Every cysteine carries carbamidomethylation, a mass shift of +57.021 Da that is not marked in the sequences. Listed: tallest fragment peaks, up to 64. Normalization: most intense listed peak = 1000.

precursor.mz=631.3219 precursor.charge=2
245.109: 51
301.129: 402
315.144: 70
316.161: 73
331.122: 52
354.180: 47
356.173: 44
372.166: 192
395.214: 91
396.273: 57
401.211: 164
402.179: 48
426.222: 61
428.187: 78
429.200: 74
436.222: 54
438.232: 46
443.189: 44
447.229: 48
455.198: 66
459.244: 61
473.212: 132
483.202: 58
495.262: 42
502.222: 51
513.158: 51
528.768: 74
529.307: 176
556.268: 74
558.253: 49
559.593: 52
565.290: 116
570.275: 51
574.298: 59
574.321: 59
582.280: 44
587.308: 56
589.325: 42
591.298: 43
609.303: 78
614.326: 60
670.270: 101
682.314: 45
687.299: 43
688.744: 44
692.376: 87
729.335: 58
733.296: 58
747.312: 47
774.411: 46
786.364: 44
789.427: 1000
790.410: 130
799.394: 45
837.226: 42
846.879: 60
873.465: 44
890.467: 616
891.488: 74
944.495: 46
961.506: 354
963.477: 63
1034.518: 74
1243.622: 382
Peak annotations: 401.211 (y3 +PER) | 529.307 (y4 +K) | 692.376 (y5 +Y) | 789.427 (y6 +P) | 395.214 (y6++) | 890.467 (y7 +T) | 961.506 (y8 +A) | 574.298 (y9++ +W) | 301.129 (b3 +GGW) | 372.166 (b4 +A) | 473.212 (b5 +T) | 570.275 (b6 +P) | 944.495 (y8-NH3) | 565.290 (y9-H2O++) | 455.198 (b5-H2O) | 315.144 (int. GWA)
Proposed peptide: GGWATPYKPER [very high, 99%]
Precursor error: +3.3 ppm | Intensity explained: 54% | Bond coverage: 7 of 10 | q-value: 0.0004 | From protein: DNA-directed RNA polymerase subunit beta (rpoB, B8GZW7) | Position in protein: 241-251 | Organism: Caulobacter vibrioides | Neutral mass: 1260.629 Da | Termini: one end was not made by the enzyme | Residues whose order the peaks leave open: P9-R11

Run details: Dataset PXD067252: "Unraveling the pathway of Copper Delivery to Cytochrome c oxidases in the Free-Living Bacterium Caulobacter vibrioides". Source organism: Caulobacter vibrioides NA1000. Sample details: strain: NA1000; material: whole cells. Enzyme: trypsin. The instrument was timsTOF Pro.